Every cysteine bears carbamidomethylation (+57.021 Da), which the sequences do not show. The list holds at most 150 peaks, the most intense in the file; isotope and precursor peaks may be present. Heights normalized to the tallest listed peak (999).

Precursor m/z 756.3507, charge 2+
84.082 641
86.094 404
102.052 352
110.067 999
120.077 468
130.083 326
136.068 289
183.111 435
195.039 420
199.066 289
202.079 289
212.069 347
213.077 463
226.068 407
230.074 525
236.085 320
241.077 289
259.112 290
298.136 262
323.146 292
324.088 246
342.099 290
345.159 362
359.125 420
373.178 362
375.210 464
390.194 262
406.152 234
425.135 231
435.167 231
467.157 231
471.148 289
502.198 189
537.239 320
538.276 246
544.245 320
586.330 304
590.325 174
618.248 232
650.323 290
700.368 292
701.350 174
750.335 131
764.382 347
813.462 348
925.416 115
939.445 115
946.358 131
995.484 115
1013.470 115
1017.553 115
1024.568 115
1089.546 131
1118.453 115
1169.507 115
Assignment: DNEEFLNLM[+15.9949]NEK - near certain
Modifications: oxidation on M9
Calculated monoisotopic mass: 1510.6610 Da
Error: +17.1 ppm
Cleavages seen: 6 of 11
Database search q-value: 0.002
Protein: Transcription termination factor Rho (rho, P56466)
Residues: 427-438
Precursor neutral mass: 1510.687 Da
Fragment matches: 390.194 (y(3)), 537.239 (y(4)), 650.323 (y(5)), 764.382 (y(6)), 230.074 (b(2)), 359.125 (b(3)), 130.083 (y(1)-NH3), 373.178 (y(3)-NH3), 586.330 (y(5)-CH4SO), 700.368 (y(6)-CH4SO), 813.462 (y(7)-CH4SO), 212.069 (b(2)-H2O), 342.099 (b(3)-NH3), 471.148 (b(4)-NH3), 202.079 (a(2)), 375.210 (int. FLN), 84.082 (immonium K-NH3), 86.094 (immonium L/I)

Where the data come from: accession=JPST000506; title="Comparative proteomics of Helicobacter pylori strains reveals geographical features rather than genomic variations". Sample details: organism: Helicobacter pylori. Enzyme: trypsin.